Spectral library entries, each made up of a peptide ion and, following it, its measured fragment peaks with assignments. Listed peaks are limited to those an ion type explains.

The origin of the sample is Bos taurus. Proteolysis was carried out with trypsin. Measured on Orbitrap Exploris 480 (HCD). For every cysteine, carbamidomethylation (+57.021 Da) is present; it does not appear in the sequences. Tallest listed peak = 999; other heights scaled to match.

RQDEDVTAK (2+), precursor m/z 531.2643
129.102 480 y1-18
130.086 329 y1-17
147.113 536 y1
200.139 80 y2-18
201.123 44 y2-17
218.150 376 y2
258.144 301 y5-18^2+
319.197 158 y3
322.635 48 b5^2+
400.193 114 b3
413.687 85 b7-18^2+
418.265 108 y4
422.693 110 b7^2+
522.260 73 prec-18^2+
522.753 87 prec-17^2+
529.236 66 b4
627.236 81 b5-17
644.263 999 b5
743.331 395 b6
816.383 135 a7
826.368 231 b7-18
844.379 342 b7
887.420 284 a8
915.415 247 b8
Estimated confidence: firm, 99%

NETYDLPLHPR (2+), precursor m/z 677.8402
110.071 127 H immonium
136.076 143 Y immonium
175.119 170 y1
216.098 286 a2
226.082 173 b2-18
244.093 427 b2
255.145 66 y2-17
272.171 369 y2
327.130 162 b3-18
328.113 61 b3-17
345.140 136 b3
380.145 119 int TYD
409.230 108 y3
619.367 999 y5
732.452 559 y6
847.478 498 y7
1010.541 453 y8
1111.589 477 y9
Estimated confidence: firm, 99%

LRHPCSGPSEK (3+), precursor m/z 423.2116
110.071 999 H immonium
129.102 669 y1-18
130.086 323 y1-17
147.113 430 y1
253.166 120 b2-17
258.146 94 y2-18
270.192 170 b2
276.154 58 y2
407.251 190 b3
431.191 81 y8^2+
604.293 109 y6
764.323 88 y7
808.387 62 b7
Estimated confidence: firm, 99%